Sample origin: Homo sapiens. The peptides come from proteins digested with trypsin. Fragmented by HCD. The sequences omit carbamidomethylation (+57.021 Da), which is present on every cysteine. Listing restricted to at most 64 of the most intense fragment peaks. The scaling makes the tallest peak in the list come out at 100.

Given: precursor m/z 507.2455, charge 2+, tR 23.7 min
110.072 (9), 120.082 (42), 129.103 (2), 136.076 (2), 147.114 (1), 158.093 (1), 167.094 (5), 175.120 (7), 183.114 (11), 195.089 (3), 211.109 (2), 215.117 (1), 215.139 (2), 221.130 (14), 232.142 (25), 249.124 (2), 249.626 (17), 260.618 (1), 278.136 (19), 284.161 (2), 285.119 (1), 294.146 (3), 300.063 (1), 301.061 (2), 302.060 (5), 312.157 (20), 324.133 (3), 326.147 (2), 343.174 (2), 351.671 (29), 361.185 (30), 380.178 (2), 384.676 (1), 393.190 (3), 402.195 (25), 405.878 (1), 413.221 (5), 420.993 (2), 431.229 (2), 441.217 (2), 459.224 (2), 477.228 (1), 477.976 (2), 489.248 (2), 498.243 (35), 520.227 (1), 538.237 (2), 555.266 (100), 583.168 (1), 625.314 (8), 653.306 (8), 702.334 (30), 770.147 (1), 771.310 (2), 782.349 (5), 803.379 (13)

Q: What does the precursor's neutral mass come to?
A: It comes to 1012.476 Da, via (m/z − 1.00728) × 2.

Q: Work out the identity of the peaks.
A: 175.120 y1 +R, 232.142 y2 +G, 361.185 y3 +E, 498.243 y4 +H, 249.626 y4^2, 555.266 y5 +G, 278.136 y5^2, 702.334 y6 +F, 351.671 y6^2, 803.379 y7 +T, 402.195 y7^2, 211.109 b2 +[Gln->pyro-Glu]-QV, 312.157 b3 +T, 459.224 b4 +F, 653.306 b6 +GH, 782.349 b7 +E, 158.093 y1-NH3, 215.117 y2-NH3, 343.174 y3-H2O, 538.237 y5-NH3, 393.190 y7-H2O^2, 294.146 b3-H2O, 441.217 b4-H2O, 183.114 a2, 284.161 a3, 431.229 a4, 625.314 a6, 167.094 int(GH-CO), 195.089 int(GH), 221.130 int(TF-CO), 249.124 int(TF), 324.133 int(GHE), 110.072 imm(H), 120.082 imm(F)

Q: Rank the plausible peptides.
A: {"[Gln->pyro-Glu]-QVTFGHEGR": "99%"}

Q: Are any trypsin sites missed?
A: No missed cleavages.

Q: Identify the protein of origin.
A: Leucine-rich repeats and immunoglobulin-like domains protein 1 (LRIG1, Q96JA1), residues 566 to 574.